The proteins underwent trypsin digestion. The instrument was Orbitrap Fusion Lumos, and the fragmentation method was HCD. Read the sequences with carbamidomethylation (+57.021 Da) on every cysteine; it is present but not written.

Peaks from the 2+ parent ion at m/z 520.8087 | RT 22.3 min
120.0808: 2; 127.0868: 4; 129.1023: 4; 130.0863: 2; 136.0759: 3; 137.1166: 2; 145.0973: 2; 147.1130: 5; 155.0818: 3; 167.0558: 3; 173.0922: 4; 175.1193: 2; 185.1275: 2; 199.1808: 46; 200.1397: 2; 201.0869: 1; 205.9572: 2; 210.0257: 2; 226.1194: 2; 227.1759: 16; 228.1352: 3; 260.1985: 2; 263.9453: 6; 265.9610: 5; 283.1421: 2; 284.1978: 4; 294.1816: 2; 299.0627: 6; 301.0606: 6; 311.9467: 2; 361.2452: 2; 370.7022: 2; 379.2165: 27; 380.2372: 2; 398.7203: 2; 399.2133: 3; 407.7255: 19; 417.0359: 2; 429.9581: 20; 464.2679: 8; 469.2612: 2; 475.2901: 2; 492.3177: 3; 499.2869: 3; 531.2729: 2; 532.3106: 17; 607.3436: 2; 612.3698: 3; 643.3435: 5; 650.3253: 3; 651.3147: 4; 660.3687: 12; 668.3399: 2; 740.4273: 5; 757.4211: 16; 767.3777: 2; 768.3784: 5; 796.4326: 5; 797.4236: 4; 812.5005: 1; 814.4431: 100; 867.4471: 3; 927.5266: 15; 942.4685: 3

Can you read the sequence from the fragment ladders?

The precursor at m/z 520.8087 with charge 2+ has a neutral mass of 1039.603 Da.

y-ion ladder, read starting at the C-terminus, from H2O plus a proton (19.018):
y1 147.1130: +128.0952 = K
y2 260.1985: +113.0855 = L/I
y3 361.2452: +101.0467 = T
y4 475.2901: +114.0449 = N
y5 532.3106: +57.0205 = G
y6 660.3687: +128.0581 = Q
y7 757.4211: +97.0524 = P
y8 814.4431: +57.0220 = G
y9 927.5266: +113.0835 = L/I
How far from the last y ion to MH+? 113.08 = L/I

Stepping through the b ions from the N-terminus, beginning from a proton (1.007):
b2 227.1759: +226.1686 = possibly L/I + L/I
b3 284.1978: +57.0219 = G

The peptide ILGPQGNTIK is the match, with a theoretical mass of 1039.603 Da. The mass differences alone cannot distinguish L from I.

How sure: 0.99
Peaks accounted for: 147.1130 = y1, 260.1985 = y2, 361.2452 = y3, 475.2901 = y4, 532.3106 = y5, 660.3687 = y6, 757.4211 = y7, 379.2165 = y7++, 814.4431 = y8, 407.7255 = y8++, 927.5266 = y9, 464.2679 = y9++, 227.1759 = b2, 284.1978 = b3, 129.1023 = y1-H2O, 130.0863 = y1-NH3, 643.3435 = y6-NH3, 370.7022 = y7-NH3++, 796.4326 = y8-H2O, 797.4236 = y8-NH3, 398.7203 = y8-H2O++, 399.2133 = y8-NH3++, 199.1808 = a2, 127.0868 = internal GP-CO, 155.0818 = internal GP, 226.1194 = internal PQ, 283.1421 = internal GPQ